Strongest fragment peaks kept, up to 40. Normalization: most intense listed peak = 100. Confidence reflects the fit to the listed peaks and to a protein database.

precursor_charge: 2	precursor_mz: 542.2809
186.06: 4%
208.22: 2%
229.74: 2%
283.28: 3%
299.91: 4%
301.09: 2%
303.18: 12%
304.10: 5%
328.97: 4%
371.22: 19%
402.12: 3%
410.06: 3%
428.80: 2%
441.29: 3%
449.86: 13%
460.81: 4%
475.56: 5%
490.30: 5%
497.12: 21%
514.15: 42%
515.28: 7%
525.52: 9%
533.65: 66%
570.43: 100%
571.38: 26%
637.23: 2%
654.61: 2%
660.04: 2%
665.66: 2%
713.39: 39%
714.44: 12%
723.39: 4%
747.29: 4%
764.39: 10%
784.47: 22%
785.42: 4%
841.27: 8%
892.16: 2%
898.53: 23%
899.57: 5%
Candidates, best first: {"NANAE(me)PAVQR": 0.90}
PTMs: methylation on E5
Formula: C44H74N16O16
Calculated mass: 1082.5469 Da
Precursor mass error: +0.3 ppm
Explained intensity: 85%
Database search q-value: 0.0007
Protein match: CD99 antigen (CD99, P14209)
Species: Homo sapiens
Observed mass: 1082.547 Da
Order taken from the database: N1-A2, P6-A7, Q9-R10
Explained peaks:
mz,ion
186.06,b2
283.28,b3-NH3
303.18,y2
371.22,b4
402.12,y3
449.86,y8++
497.12,b5-NH3
514.15,b5
515.28,b5 iso1
533.65,prec-H2O++
570.43,y5
571.38,y5 iso1
713.39,y6
714.44,y6 iso1
764.39,b8-NH3
784.47,y7
785.42,y7 iso1
898.53,y8
899.57,y8 iso1

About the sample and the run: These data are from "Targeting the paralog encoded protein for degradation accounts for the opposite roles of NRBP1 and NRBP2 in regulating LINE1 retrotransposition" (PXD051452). The sample derives from Homo sapiens. The sample: strain: MCF-7; material: cells; extract: immunoprecipitate, in-gel trypsin digest. The proteins underwent trypsin digestion. Fragments were measured at unit resolution, so match them within 0.5 m/z.